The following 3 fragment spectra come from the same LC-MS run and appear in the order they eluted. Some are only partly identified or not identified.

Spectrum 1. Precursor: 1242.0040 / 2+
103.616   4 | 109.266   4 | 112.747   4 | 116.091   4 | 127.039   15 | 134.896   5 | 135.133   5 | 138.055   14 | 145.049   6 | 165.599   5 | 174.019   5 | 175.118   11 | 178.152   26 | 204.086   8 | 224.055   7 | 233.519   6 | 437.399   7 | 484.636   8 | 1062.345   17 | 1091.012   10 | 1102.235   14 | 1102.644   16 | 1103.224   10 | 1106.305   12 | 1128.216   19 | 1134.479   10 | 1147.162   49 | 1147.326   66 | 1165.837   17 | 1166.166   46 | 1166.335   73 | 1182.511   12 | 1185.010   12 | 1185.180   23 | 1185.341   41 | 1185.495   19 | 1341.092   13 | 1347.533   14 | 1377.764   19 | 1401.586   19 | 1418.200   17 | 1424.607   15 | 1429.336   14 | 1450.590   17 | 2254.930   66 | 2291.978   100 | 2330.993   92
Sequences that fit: no peptide assigned

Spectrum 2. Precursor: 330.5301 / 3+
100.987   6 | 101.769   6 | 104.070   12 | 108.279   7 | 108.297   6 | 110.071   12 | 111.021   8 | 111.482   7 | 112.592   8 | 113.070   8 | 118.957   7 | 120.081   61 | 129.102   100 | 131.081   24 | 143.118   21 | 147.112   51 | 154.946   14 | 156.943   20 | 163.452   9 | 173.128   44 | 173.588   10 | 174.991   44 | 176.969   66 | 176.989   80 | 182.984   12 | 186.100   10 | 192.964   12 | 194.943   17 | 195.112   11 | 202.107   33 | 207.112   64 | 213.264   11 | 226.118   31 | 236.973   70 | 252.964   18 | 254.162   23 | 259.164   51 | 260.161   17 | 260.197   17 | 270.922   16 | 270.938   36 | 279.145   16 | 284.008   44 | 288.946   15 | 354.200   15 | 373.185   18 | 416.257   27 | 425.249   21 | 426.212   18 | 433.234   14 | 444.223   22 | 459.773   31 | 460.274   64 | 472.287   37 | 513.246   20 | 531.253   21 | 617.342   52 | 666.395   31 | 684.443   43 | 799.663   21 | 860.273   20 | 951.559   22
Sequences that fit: no peptide assigned

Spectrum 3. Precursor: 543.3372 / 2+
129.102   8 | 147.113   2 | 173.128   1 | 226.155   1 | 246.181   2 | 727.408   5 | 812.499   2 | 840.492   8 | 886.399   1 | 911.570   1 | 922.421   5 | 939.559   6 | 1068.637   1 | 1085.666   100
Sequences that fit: {"ARELKELVK": "85%", "anything else": "15%"}
Assignments: {"1085.666": "precursor+", "840.492": "b7+", "129.102": "y1-H2O+", "939.559": "b8+", "727.408": "b6+", "147.113": "y1+", "246.181": "y2+", "812.499": "a7+", "911.570": "a8+"}

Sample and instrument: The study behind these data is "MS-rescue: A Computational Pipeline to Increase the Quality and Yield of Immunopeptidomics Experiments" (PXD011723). Biological source: Homo sapiens. The workflow contained no protease digestion step. Note that the instrument was Orbitrap Fusion Lumos.